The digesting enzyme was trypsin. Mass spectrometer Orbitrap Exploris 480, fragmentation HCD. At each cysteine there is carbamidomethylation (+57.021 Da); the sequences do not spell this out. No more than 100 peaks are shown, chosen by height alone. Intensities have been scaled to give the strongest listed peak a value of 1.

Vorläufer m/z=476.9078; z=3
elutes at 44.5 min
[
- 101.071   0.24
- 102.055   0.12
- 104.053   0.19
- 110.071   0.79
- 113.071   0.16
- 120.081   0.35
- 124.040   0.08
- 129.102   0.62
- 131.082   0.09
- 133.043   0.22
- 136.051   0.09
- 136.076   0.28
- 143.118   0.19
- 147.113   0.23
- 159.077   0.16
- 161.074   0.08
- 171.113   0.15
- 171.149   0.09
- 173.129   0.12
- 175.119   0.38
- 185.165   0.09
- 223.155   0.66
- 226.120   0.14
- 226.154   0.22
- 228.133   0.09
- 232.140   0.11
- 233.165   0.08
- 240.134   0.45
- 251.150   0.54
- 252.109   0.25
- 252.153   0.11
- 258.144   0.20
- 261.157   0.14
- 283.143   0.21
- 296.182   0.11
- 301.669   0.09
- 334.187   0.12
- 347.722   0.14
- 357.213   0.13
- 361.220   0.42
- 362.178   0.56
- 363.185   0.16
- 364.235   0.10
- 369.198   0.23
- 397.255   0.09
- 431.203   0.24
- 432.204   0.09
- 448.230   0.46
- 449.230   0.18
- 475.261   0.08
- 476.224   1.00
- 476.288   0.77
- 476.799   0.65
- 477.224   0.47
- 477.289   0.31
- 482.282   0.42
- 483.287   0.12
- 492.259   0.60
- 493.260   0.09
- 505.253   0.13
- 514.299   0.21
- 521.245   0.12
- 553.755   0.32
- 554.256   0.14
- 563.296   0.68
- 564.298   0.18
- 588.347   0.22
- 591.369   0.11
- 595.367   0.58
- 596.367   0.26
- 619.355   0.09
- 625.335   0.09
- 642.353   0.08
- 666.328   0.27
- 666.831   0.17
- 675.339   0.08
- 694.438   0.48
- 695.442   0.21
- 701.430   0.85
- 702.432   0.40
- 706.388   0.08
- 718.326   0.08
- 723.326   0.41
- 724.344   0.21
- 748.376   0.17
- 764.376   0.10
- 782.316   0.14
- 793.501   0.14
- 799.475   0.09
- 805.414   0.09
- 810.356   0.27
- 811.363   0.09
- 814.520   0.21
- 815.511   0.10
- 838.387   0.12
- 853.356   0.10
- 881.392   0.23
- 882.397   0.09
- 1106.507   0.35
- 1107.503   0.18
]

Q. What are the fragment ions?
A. y(1) +R at 175.119 | y(3) +SV at 361.220 | y(4) +M at 492.259 | y(5) +A at 563.296 | y(6) +C at 723.326 | y(7) +S at 810.356 | y(8) +A at 881.392 | y(10) +PQ at 1106.507 | y(10)(2+) at 553.755 | y(12)(2+) +PK at 666.328 | b(6) at 619.355 | b(7) +S at 706.388 | b(6)-NH3(2+) at 301.669 | imm. Q at 101.071 | imm. M at 104.053 | imm. C(cam) at 133.043 | y(4) iso1 at 493.260 | y(10)(2+) iso1 at 554.256 | y(5) iso1 at 564.298 | y(12)(2+) iso1 at 666.831 | y(7) iso1 at 811.363 | y(8) iso1 at 882.397 | y(10) iso1 at 1107.503

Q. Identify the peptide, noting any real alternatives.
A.
#1 PPKPQASCAMSVR (confidence 99%)

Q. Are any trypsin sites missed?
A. None were missed.

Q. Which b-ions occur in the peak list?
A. b6 and b7.

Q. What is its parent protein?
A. NADH-quinone oxidoreductase (nqo3, Q1MIK8, Rhizobium johnstonii), residues 56 to 68 (shared; other genes: 16).

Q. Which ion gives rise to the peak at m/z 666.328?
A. The peak at m/z 666.328 is the ion y(12)(2+), which here means the last 12 residues (PKPQASCAMSVR), charge 2+.